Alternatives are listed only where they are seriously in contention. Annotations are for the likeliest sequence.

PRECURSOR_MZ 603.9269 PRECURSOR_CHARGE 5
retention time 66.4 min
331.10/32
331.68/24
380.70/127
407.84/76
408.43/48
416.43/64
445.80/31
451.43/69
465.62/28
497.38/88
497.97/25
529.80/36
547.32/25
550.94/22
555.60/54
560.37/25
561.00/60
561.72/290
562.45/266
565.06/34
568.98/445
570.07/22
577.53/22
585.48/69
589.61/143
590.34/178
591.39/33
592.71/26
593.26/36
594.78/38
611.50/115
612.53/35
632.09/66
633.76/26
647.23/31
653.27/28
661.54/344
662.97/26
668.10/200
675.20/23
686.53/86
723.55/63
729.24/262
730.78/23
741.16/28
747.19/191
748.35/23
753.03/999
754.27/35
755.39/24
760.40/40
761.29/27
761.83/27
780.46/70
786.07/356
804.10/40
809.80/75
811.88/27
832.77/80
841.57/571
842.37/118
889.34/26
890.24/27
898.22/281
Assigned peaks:
753.03,y17^3
841.57,b14^2
786.07,y18^3
661.54,b4
561.72,y6^2
898.22,b15^2
562.45,a3
729.24,y16^3
668.10,y8^2
590.34,b3
380.70,b5^2
611.50,y7^2
497.38,y5^2
686.53,y15^3
832.77,b14-H2O^2 or b14-NH3^2
760.40,b5
591.39,b3 M+1
Likeliest peptide: (+304.21)-DLGAVAQVHAENGDIVEEEQK(+304.21)R, 99%
Chemical formula: C116[13C]14H213N33[15N]4O44 | Precursor mass error: +2.1 ppm | Explained intensity: 63% | Cleavages seen: 9 of 21 | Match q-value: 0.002 | From protein: Dihydropyrimidinase-related protein 4 (Dpysl4, O35098) | Protein positions: 190-211 | Protein's organism: Mus musculus | Measured neutral mass: 3014.598 Da | Order not fixed by the main ion series: D1-G3, V8-D14, E18-R22

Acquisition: Organism of origin: Mus musculus. Sample conditions: material: retina; mixed conditions: nine mouse strains at 4, 12 and 18 months, both sexes, plus pooled carrier channel. The proteins underwent trypsin digestion. Fragmentation: CID; instrument: Orbitrap Eclipse. Low-resolution MS/MS; allow 0.5 m/z on fragment masses.